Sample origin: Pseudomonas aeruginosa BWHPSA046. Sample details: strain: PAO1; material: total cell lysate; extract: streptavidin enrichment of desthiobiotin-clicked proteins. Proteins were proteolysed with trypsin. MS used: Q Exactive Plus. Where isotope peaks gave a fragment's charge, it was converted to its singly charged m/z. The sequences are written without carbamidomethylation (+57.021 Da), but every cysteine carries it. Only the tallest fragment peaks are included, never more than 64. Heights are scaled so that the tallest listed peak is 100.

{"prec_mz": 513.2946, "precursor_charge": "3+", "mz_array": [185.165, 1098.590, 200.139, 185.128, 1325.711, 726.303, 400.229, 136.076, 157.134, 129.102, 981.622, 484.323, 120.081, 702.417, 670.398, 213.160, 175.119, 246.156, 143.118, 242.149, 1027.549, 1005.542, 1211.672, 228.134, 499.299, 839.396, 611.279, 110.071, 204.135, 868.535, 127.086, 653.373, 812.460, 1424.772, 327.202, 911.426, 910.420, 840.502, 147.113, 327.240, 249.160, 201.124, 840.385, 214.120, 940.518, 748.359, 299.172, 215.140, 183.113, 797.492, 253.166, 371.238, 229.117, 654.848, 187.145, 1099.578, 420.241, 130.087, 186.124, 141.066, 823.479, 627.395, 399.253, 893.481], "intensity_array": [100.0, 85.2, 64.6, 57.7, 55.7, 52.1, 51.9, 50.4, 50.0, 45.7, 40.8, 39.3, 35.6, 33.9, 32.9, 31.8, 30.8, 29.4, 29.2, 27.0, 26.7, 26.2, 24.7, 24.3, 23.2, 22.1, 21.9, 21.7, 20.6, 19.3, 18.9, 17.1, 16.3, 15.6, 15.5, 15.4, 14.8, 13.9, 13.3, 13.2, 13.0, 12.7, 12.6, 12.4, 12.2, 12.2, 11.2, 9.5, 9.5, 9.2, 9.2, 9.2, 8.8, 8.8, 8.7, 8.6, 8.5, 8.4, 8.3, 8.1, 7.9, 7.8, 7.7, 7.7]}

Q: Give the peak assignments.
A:
* 147.113 = y(1)
* 204.135 = y(2)
* 702.417 = y(8)
* 420.241 = y(9) 2+
* 940.518 = y(10)
* 1027.549 = y(11)
* 1098.590 = y(12)
* 1211.672 = y(13)
* 1325.711 = y(14)
* 1424.772 = y(15)
* 213.160 = b(2)
* 327.202 = b(3)
* 893.481 = b(9)
* 129.102 = y(1)-H2O
* 130.087 = y(1)-NH3
* 186.124 = y(2)-H2O
* 654.848 = y(14)-NH3 2+
* 185.165 = a(2)
* 299.172 = int NIA
* 110.071 = H immonium

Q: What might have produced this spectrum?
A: IVNIASTHGLVASAGK - 0.99

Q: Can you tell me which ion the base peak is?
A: m/z 185.165 is assigned as a(2), that is, the first 2 residues (IV), charge 1+, minus CO.

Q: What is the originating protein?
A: 3-hydroxybutyrate dehydrogenase (bdhA, A0A241XFZ4), residues 134 to 149 (other genes whose proteins hold it: 5).

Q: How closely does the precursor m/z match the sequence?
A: Compared with the calculated m/z (513.2947), the error amounts to -0.3 ppm.

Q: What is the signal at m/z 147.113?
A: The peak at m/z 147.113 is y(1): the last residue (K), charge 1+.